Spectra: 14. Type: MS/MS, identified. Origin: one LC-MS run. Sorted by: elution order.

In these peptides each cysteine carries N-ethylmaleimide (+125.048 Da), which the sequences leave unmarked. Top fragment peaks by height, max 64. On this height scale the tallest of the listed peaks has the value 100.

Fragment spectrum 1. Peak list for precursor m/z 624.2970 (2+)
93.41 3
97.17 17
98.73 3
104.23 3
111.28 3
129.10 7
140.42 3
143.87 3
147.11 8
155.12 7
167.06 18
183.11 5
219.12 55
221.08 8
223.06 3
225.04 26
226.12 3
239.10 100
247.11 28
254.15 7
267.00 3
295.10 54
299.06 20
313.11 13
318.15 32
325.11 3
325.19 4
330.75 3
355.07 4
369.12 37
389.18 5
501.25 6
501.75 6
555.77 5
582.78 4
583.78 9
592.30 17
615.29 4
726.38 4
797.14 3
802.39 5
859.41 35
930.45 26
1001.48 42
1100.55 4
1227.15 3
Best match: M[+15.9949]VAAGGACGNKK (confidence 0.99)
Modified residues: oxidation on M1; Elemental formula: C50H86N16O17S2; From protein: Vinculin (Vinc, O46037); Residues whose order the peaks leave open: G6-K11
Fragment annotation: {"y1-H2O": 129.10, "y1": 147.11, "b2-CH4SO": 183.11, "a2": 219.12, "b2": 247.11, "b3-CH4SO": 254.15, "b3": 318.15, "b4-CH4SO": 325.19, "b4": 389.18, "y10 2+": 501.25, "y10 2+ isotope": 501.75, "parent-CH4SO 2+": 592.30, "parent-H2O 2+": 615.29, "y7": 802.39, "y8": 859.41, "y9": 930.45, "y10": 1001.48, "y11": 1100.55}

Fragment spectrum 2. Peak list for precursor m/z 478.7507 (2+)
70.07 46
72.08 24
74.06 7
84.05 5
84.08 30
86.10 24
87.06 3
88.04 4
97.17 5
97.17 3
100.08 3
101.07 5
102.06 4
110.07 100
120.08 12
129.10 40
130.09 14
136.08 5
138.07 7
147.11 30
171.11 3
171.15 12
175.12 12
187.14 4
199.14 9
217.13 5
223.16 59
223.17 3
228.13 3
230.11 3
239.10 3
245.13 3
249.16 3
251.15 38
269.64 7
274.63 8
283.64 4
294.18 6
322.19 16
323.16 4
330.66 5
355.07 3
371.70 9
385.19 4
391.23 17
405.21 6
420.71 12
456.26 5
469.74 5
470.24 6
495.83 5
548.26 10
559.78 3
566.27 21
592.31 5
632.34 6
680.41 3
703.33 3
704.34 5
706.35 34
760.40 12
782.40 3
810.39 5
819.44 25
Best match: HINNSPFK (confidence 0.99)
Modified residues: none; Elemental formula: C43H65N13O12; Residues whose order the peaks leave open: N4-S5
Fragment annotation: {"imm P": 70.07, "imm K-NH3": 84.08, "imm L/I": 86.10, "imm N": 87.06, "imm H": 110.07, "imm F": 120.08, "y1-H2O": 129.10, "y1-NH3": 130.09, "y1": 147.11, "internal-PF-CO": 217.13, "a2": 223.16, "internal-IN": 228.13, "internal-PF": 245.13, "b2": 251.15, "b5-H2O 2+": 274.63, "b5 2+": 283.64, "y2": 294.18, "b6-H2O 2+": 323.16, "y3": 391.23, "parent-H2O 2+": 469.74, "parent-NH3 2+": 470.24, "b5-H2O": 548.26, "b5": 566.27, "y5": 592.31, "y6": 706.35, "a7": 782.40, "b7": 810.39, "y7": 819.44}

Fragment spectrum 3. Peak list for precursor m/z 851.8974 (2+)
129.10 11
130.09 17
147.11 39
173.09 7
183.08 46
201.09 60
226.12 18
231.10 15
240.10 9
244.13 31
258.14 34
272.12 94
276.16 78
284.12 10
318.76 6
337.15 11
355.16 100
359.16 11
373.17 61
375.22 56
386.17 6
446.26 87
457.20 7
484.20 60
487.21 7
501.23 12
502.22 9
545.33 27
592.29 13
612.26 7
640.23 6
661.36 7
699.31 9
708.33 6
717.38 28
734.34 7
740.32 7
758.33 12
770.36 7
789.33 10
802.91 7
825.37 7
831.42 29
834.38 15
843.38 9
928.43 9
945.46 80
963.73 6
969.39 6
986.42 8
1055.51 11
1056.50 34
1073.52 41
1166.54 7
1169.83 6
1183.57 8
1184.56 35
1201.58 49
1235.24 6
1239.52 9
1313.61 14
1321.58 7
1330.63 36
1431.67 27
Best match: [+42.0106]-SAATEQQNNGDVAVEK (confidence 0.99)
Modified residues: acetylation on the N-terminus; Elemental formula: C68H111N21O30; From protein: Bacchus (Bacc, Q9VQF7); Residues whose order the peaks leave open: S1-A2, G10-D11
Fragment annotation: {"y1-H2O": 129.10, "y1-NH3": 130.09, "y1": 147.11, "a2": 173.09, "b2-H2O": 183.08, "b2": 201.09, "internal-TE": 231.10, "a3": 244.13, "y2-H2O": 258.14, "b3": 272.12, "y2": 276.16, "b4-H2O": 355.16, "internal-TEQ": 359.16, "b4": 373.17, "y3": 375.22, "internal-EQQ": 386.17, "y4": 446.26, "b5-H2O": 484.20, "internal-TEQQ": 487.21, "b5": 502.22, "y5": 545.33, "y11-H2O 2+": 592.29, "b6-H2O": 612.26, "y7": 717.38, "b7-H2O": 740.32, "b7": 758.33, "y8": 831.42, "parent-NH3 2+": 843.38, "y9-NH3": 928.43, "y9": 945.46, "b9-NH3": 969.39, "b9": 986.42, "y10-H2O": 1055.51, "y10-NH3": 1056.50, "y10": 1073.52, "y11-H2O": 1183.57, "y11-NH3": 1184.56, "y11": 1201.58, "b12-H2O": 1239.52, "y12-NH3": 1313.61, "y12": 1330.63, "y13": 1431.67}

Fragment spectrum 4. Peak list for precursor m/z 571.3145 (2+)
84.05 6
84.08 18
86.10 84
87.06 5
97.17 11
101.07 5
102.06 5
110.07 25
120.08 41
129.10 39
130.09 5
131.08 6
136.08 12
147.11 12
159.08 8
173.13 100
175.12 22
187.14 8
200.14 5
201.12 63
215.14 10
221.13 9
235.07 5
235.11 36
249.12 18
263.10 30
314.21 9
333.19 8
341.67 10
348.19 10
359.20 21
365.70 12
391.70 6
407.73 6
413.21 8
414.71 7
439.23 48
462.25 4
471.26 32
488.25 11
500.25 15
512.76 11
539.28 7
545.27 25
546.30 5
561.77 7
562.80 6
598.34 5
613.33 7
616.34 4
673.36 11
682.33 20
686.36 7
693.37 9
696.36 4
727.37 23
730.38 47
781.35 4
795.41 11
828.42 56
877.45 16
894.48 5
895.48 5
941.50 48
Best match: SIITNISHEK (confidence 0.99)
Modified residues: none; Elemental formula: C49H84N14O17; From protein: Lethal(2) giant larvae protein (l(2)gl, P08111); Residues whose order the peaks leave open: S1-I2, H8-E9
Fragment annotation: {"imm E-H2O": 84.05, "imm K-NH3": 84.08, "imm L/I": 86.10, "imm N": 87.06, "imm E": 102.06, "imm H": 110.07, "y1-H2O": 129.10, "y1-NH3": 130.09, "y1": 147.11, "a2": 173.13, "internal-IT-CO": 187.14, "b2": 201.12, "internal-IT": 215.14, "b3": 314.21, "y3": 413.21, "y7 2+": 414.71, "y8-H2O 2+": 462.25, "y8 2+": 471.26, "y4": 500.25, "parent-NH3 2+": 562.80, "y5": 613.33, "y6": 727.37, "y7": 828.42, "y8": 941.50}
Likely interfering peptide: DFFGGKEPSR (2+, m/z 570.28): y1 175.12, b2 263.10, y3 359.20, y4 488.25, y5 616.34, y6 673.36, y7 730.38, b7 781.35, y8 877.45

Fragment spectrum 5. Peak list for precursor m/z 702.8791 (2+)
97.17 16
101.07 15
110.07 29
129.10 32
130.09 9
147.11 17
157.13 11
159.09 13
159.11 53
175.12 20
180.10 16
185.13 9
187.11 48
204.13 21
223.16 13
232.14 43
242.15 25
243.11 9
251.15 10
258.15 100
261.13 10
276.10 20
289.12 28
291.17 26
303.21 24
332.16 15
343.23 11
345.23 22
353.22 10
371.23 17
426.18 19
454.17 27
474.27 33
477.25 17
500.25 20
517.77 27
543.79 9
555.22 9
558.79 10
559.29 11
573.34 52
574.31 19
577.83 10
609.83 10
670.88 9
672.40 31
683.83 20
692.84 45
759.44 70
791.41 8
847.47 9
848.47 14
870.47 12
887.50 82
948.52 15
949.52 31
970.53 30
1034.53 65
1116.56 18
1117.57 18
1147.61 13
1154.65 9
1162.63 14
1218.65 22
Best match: SVALM[+15.9949]QSVVELGR (confidence 0.99)
Modified residues: oxidation on M5; Elemental formula: C59H105N17O20S; From protein: Isoleucine--tRNA ligase, cytoplasmic (IleRS, Q8MSW0); Residues whose order the peaks leave open: S1-V2
Fragment annotation: {"imm Q": 101.07, "internal-AL-CO": 157.13, "a2": 159.11, "y1": 175.12, "internal-AL": 185.13, "b2": 187.11, "y2": 232.14, "b3": 258.15, "internal-LM[+15.9949]": 261.13, "internal-M[+15.9949]Q": 276.10, "internal-ALM[+15.9949]": 332.16, "a4": 343.23, "y3": 345.23, "b4-H2O": 353.22, "b4": 371.23, "y4": 474.27, "b5-H2O": 500.25, "y9 2+": 517.77, "y5": 573.34, "y10 2+": 574.31, "y11-CH4SO 2+": 577.83, "y11 2+": 609.83, "parent-CH4SO 2+": 670.88, "y6": 672.40, "y7": 759.44, "y8-NH3": 870.47, "y8": 887.50, "y9-CH4SO": 970.53, "y9": 1034.53, "y10": 1147.61, "y11-CH4SO": 1154.65, "y11": 1218.65}

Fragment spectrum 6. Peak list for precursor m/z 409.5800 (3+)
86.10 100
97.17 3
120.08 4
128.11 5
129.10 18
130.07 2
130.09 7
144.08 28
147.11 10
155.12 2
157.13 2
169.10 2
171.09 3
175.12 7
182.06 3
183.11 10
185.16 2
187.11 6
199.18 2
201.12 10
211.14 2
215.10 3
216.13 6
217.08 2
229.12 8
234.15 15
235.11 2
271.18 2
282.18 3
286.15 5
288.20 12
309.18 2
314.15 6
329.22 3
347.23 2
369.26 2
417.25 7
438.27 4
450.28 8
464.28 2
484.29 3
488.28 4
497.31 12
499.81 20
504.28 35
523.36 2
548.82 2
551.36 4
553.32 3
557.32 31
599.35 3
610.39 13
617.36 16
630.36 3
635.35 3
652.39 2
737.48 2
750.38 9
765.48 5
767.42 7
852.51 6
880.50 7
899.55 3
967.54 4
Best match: LDVLRPWISK (confidence 0.99)
Modified residues: none; Elemental formula: C58H95N15O14; From protein: Serine/arginine repetitive matrix protein 1 (Srrm1, Q6AWQ1); Residues whose order the peaks leave open: L4-R5, P6-W7
Fragment annotation: {"imm L/I": 86.10, "y1-H2O": 129.10, "y1-NH3": 130.09, "y1": 147.11, "internal-DV-CO": 187.11, "a2": 201.12, "internal-DV": 215.10, "y2-H2O": 216.13, "b2": 229.12, "y2": 234.15, "y3-H2O": 329.22, "y3": 347.23, "internal-VLR": 369.26, "y7 2+": 450.28, "internal-DVLR": 484.29, "y8 2+": 499.81, "internal-LRPW": 553.32, "y9 2+": 557.32, "y5": 630.36, "a7": 852.51, "b7": 880.50, "y7": 899.55}

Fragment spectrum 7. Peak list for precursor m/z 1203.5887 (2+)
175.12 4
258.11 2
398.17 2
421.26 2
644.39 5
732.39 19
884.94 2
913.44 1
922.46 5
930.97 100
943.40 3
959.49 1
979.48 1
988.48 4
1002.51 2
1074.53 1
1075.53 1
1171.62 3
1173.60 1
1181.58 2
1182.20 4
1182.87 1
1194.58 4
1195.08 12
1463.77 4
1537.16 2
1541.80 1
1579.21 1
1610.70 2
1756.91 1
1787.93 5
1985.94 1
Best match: VTTEDPANDFQPNTGRLEVFR (confidence 0.90)
Modified residues: none; Elemental formula: C104H160N30O36; From protein: Pyruvate carboxylase (Pcb, Q0E9E2); Residues whose order the peaks leave open: V1-E4, P6-D9, F10-E18, V19-F20
Fragment annotation: {"y1": 175.12, "internal-DPAN": 398.17, "y3": 421.26, "y12 2+": 732.39, "y16-NH3 2+": 922.46, "y16 2+": 930.97, "b9": 943.40, "y17-H2O 2+": 979.48, "y17 2+": 988.48, "y10-NH3": 1171.62, "parent-H2O 2+": 1194.58, "parent-NH3 2+": 1195.08, "y12": 1463.77}

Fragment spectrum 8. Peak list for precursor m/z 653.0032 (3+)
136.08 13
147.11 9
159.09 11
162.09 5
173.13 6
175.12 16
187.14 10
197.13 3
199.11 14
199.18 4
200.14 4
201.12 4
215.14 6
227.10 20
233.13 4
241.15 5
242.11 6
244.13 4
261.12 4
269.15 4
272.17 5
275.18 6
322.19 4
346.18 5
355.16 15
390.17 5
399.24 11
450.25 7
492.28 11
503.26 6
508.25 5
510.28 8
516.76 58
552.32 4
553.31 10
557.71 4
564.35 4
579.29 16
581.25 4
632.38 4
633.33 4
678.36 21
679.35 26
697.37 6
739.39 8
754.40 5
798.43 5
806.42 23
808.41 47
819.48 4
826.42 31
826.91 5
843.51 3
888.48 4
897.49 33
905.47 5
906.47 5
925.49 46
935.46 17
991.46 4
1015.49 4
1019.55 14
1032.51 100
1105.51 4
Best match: RLEPGWSVPEQVEQFR (confidence 0.99)
Modified residues: none; Elemental formula: C88H133N25O26; From protein: LD23810p (CG9346, Q7K0X5); Residues whose order the peaks leave open: R1-E3, P4-G5
Fragment annotation: {"imm W": 159.09, "y1": 175.12, "internal-VP": 197.13, "internal-EP-CO": 199.11, "internal-EP": 227.10, "y2": 322.19, "internal-PEQ": 355.16, "b3": 399.24, "y3": 450.25, "b9-NH3 2+": 503.26, "y8-NH3 2+": 508.25, "y8 2+": 516.76, "b5": 553.31, "y4": 579.29, "y5": 678.36, "b6": 739.39, "a7": 798.43, "y6": 806.42, "b7-H2O": 808.41, "b7": 826.42, "a8": 897.49, "b8": 925.49, "y7": 935.46, "y8-NH3": 1015.49, "y8": 1032.51}

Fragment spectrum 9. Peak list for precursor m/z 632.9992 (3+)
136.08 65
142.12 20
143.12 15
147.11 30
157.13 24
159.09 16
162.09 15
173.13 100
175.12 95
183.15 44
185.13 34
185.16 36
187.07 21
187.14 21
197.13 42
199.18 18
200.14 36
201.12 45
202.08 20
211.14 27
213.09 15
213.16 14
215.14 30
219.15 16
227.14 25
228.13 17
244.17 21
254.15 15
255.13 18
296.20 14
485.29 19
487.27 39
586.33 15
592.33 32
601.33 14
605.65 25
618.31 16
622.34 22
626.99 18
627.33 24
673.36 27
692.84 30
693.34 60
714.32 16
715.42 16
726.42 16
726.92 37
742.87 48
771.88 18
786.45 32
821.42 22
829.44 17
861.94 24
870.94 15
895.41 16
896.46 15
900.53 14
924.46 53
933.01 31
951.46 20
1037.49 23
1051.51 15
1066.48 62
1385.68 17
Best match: CSERLPLPMSEVVRR (confidence 0.90)
Modified residues: only the fixed ones; Elemental formula: C80H137N25O24S2; From protein: E1 ubiquitin-activating enzyme (Uba1, Q8T0L3); Residues whose order the peaks leave open: C1-E3, R4-L5, P6-L7, P8-R14
Fragment annotation: {"y1": 175.12, "y8 2+": 487.27, "y10 2+": 592.33, "parent-H2O 3+": 626.99, "parent-NH3 3+": 627.33, "b5": 714.32, "y12 2+": 726.92, "b14 2+": 861.94, "b7": 924.46}

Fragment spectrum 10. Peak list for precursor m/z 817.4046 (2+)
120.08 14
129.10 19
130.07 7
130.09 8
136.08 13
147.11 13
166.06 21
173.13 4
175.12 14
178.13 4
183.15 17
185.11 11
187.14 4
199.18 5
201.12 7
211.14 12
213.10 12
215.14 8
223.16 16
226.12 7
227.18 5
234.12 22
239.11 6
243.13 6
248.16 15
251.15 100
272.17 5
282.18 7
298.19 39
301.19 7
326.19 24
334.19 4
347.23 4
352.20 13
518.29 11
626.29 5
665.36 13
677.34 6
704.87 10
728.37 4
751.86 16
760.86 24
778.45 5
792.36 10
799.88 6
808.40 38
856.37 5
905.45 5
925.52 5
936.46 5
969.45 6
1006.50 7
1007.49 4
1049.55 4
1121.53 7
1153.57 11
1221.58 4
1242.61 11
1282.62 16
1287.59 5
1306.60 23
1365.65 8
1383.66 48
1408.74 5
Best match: LHTECFIFGNVTK (confidence 0.99)
Modified residues: only the fixed ones; Elemental formula: C75H112N18O21S; From protein: Insulin-degrading enzyme (Ide, P22817); Residues whose order the peaks leave open: G9-N10
Fragment annotation: {"imm F": 120.08, "y1-H2O": 129.10, "y1-NH3": 130.09, "y1": 147.11, "internal-VT-CO": 173.13, "internal-VT": 201.12, "a2": 223.16, "internal-HT": 239.11, "y2": 248.16, "b2": 251.15, "b3-H2O": 334.19, "y3": 347.23, "b3": 352.20, "y5": 518.29, "y6": 665.36, "y12-H2O 2+": 751.86, "y12 2+": 760.86, "y7": 778.45, "parent-H2O 2+": 808.40, "b6": 856.37, "y8": 925.52, "b7": 969.45, "y9": 1153.57, "y10": 1282.62, "b10": 1287.59, "y11-H2O": 1365.65, "y11": 1383.66}

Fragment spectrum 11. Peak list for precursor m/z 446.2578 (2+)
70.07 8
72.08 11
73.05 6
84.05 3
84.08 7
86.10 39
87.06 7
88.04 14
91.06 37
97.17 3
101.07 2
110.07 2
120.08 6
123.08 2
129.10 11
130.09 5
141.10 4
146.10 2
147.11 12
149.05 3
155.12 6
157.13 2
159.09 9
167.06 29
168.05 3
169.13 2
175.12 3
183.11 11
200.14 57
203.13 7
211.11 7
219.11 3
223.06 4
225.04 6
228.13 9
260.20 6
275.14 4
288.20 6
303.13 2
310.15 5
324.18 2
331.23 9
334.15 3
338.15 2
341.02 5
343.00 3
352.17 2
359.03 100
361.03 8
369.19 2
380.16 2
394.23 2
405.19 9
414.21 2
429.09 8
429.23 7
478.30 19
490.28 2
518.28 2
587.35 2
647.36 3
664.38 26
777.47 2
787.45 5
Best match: NLWFALK (confidence 0.99)
Modified residues: none; Elemental formula: C45H66N10O9; Residues whose order the peaks leave open: none
Fragment annotation: {"imm K-NH3": 84.08, "imm L/I": 86.10, "a1": 87.06, "imm F": 120.08, "y1-H2O": 129.10, "y1-NH3": 130.09, "y1": 147.11, "imm W": 159.09, "a2": 200.14, "b2-NH3": 211.11, "b2": 228.13, "y2": 260.20, "y5-NH3 2+": 324.18, "y3": 331.23, "internal-WFA": 405.19, "b3": 414.21, "y4": 478.30, "internal-LWFA": 518.28, "y5-NH3": 647.36, "y5": 664.38, "y6": 777.47}

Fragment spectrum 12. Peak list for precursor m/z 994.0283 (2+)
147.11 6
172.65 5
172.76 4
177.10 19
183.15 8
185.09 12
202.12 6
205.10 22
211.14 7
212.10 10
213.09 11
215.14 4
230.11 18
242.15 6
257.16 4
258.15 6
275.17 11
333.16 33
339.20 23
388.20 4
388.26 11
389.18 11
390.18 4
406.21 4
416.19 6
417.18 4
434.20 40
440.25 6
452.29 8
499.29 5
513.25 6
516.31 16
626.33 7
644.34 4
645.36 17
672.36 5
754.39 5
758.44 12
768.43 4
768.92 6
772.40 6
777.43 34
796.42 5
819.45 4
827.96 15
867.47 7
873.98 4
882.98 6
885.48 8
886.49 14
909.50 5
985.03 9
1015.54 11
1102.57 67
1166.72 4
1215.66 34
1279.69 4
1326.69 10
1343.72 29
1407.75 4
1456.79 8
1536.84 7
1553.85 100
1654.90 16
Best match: GFQTPIQISEQIEQLQK (confidence 0.99)
Modified residues: none; Elemental formula: C88H143N23O29; From protein: GH16847p (Tbc1d8-9, Q9VP46); Residues whose order the peaks leave open: G1-F2
Fragment annotation: {"y1": 147.11, "a2": 177.10, "internal-PI-CO": 183.15, "internal-QT-CO": 202.12, "b2": 205.10, "internal-PI": 211.14, "internal-QT-H2O": 212.10, "internal-QT": 230.11, "internal-IQ": 242.15, "y2-H2O": 257.16, "y2-NH3": 258.15, "y2": 275.17, "b3": 333.16, "internal-PIQ": 339.20, "y3": 388.26, "a4": 406.21, "b4-H2O": 416.19, "b4-NH3": 417.18, "b4": 434.20, "internal-QTPI": 440.25, "internal-PIQI": 452.29, "y4-NH3": 499.29, "b5-H2O": 513.25, "y4": 516.31, "b6-H2O": 626.33, "b6": 644.34, "y5": 645.36, "y11 2+": 672.36, "b7-H2O": 754.39, "y6": 758.44, "y13-H2O 2+": 768.43, "y13-NH3 2+": 768.92, "b7": 772.40, "y13 2+": 777.43, "y14-NH3 2+": 819.45, "y14 2+": 827.96, "b8-H2O": 867.47, "y15-H2O 2+": 882.98, "b8": 885.48, "y7": 886.49, "parent-H2O 2+": 985.03, "y8": 1015.54, "y9": 1102.57, "y10": 1215.66, "y11-NH3": 1326.69, "y11": 1343.72, "y12": 1456.79, "y13": 1553.85, "y14": 1654.90}

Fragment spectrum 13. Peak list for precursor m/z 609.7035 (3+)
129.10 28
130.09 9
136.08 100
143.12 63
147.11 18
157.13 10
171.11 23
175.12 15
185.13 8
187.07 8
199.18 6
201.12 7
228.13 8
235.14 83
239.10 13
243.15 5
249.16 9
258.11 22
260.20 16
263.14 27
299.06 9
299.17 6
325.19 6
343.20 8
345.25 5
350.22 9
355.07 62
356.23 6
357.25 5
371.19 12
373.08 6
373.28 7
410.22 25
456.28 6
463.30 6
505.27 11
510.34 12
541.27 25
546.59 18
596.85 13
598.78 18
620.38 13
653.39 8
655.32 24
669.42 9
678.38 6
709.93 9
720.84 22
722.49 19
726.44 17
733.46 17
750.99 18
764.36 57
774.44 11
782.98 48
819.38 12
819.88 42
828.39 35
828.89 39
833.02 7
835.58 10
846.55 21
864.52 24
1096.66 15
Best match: VYLNKLNM[+15.9949]ILVHILK (confidence 0.99)
Modified residues: oxidation on M8; Elemental formula: C86H147N21O20S; From protein: Exportin-1 (emb, Q9TVM2); Residues whose order the peaks leave open: K5-L6, N7-M8, L10-V11
Fragment annotation: {"y1-H2O": 129.10, "y1-NH3": 130.09, "imm Y": 136.08, "y1": 147.11, "a2": 235.14, "y2": 260.20, "b2": 263.14, "internal-LVH": 350.22, "internal-LNK": 356.23, "y3": 373.28, "internal-ILVH": 463.30, "y4": 510.34, "y11 2+": 669.42, "y6": 722.49, "y12 2+": 726.44, "y13-CH4SO 2+": 750.99, "y13 2+": 782.98, "y7": 835.58, "y14 2+": 864.52, "y9": 1096.66}

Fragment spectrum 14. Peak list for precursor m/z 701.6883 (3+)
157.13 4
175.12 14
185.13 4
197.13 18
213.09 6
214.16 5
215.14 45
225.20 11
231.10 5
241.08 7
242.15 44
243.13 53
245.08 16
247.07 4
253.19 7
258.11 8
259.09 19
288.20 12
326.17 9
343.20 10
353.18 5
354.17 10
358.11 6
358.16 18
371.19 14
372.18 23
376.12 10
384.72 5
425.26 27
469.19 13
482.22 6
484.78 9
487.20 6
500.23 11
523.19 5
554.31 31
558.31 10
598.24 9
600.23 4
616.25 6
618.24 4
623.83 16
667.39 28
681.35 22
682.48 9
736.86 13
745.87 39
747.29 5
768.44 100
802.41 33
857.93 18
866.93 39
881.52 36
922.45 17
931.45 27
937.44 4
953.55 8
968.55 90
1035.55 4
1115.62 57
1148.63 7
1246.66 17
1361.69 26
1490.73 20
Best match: GALEEIEDMFSITLEHLR (confidence 0.99)
Modified residues: none; Elemental formula: C92H147N23O31S; Residues whose order the peaks leave open: G1-L3
Fragment annotation: {"internal-AL-CO": 157.13, "y1": 175.12, "internal-AL": 185.13, "internal-IT-H2O": 197.13, "a3": 214.16, "internal-IT": 215.14, "internal-EE-CO": 231.10, "internal-EE-H2O": 241.08, "b3": 242.15, "internal-LE": 243.13, "internal-ED": 245.08, "internal-DM": 247.07, "internal-EE": 259.09, "y2": 288.20, "a4": 343.20, "b4-H2O": 353.18, "internal-LEE-H2O": 354.17, "internal-EDM-H2O": 358.11, "internal-IED": 358.16, "b4": 371.19, "internal-LEE": 372.18, "internal-EDM": 376.12, "y6 2+": 384.72, "y3": 425.26, "b5-H2O": 482.22, "y8 2+": 484.78, "internal-EIED": 487.20, "b5": 500.23, "internal-EDMF": 523.19, "y4": 554.31, "y9 2+": 558.31, "y10 2+": 623.83, "y5": 667.39, "y11 2+": 681.35, "y12-H2O 2+": 736.86, "y12 2+": 745.87, "y6": 768.44, "y13 2+": 802.41, "y14-H2O 2+": 857.93, "y14 2+": 866.93, "y7": 881.52, "y15-H2O 2+": 922.45, "y15 2+": 931.45, "y8": 968.55, "y9": 1115.62, "y10": 1246.66, "y11": 1361.69, "y12": 1490.73}

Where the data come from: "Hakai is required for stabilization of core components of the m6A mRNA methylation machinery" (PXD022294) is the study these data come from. Derived from Drosophila melanogaster. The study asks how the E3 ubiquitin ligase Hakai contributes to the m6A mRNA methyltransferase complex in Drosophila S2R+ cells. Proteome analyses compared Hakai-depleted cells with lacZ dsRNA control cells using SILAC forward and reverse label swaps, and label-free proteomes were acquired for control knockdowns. Conditions of this sample: strain: S2R+; material: cells; genotype: control knockdown (lacZ dsRNA). Proteins were cut into peptides with trypsin. Instrument and fragmentation method: Q Exactive Plus, HCD.